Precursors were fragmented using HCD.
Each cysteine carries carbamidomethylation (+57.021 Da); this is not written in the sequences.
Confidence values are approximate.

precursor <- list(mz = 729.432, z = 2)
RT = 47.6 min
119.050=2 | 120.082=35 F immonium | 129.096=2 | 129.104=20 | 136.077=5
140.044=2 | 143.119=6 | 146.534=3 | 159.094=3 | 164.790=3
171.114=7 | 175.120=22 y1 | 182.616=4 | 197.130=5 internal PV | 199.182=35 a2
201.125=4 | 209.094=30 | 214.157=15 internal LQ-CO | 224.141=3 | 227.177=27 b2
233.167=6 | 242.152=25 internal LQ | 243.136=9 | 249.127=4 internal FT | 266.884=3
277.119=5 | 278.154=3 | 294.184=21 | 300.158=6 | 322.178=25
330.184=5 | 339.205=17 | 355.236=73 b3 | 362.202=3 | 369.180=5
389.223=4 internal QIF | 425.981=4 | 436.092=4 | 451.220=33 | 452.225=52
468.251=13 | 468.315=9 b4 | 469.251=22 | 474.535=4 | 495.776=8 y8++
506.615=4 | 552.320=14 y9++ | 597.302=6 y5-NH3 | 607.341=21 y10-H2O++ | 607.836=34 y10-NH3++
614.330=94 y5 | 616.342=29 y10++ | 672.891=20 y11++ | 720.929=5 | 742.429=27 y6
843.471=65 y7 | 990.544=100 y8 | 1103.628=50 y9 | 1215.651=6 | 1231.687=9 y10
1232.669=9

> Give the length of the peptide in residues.
12 residues.

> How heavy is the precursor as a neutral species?
1456.849 Da = 2 × (m/z − 1.00728).

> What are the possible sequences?
LLQIFTKPVQDR
Estimated probability: 99%

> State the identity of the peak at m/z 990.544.
The ion at m/z 990.544 is y8, corresponding to the last 8 residues (FTKPVQDR), charge 1+.